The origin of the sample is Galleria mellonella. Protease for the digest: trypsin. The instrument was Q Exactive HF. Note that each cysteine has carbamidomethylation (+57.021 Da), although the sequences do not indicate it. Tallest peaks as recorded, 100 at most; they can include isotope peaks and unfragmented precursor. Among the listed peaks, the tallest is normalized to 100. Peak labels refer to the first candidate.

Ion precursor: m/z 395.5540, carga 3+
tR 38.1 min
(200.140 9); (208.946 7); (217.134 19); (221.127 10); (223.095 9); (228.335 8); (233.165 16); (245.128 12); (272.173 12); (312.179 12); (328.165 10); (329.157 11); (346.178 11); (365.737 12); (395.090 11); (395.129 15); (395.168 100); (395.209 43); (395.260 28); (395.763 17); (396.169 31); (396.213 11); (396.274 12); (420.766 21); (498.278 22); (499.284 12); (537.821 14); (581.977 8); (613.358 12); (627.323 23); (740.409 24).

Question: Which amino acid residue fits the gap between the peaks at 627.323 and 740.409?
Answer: The interval measures 113.086 and matches leucine or isoleucine (L/I), residue mass 113.084.

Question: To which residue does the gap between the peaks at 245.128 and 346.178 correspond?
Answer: The match is threonine (T): gap 101.050, residue mass 101.048.

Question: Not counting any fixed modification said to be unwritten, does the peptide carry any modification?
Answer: None to report.

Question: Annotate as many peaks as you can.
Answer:
312.179 y(2) +HR
498.278 y(4) +SV
627.323 y(5) +E
740.409 y(6) +L
245.128 b(2) +PF
346.178 b(3) +T
328.165 b(3)-H2O
217.134 a(2)
499.284 y(4) M+1

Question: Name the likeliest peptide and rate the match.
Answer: PFTVLESVHR
Conf.: 99%
Other possibilities: none found

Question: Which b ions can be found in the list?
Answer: b2 and b3.

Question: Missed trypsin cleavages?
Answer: It has none.

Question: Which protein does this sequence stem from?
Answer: Acidic juvenile hormone-suppressible protein 1 (LOC113516266, A0ABM3N002), residues 95 to 104 (shared; other genes: 1).

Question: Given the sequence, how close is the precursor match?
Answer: Calculated m/z: 395.5523; error: +4.4 ppm.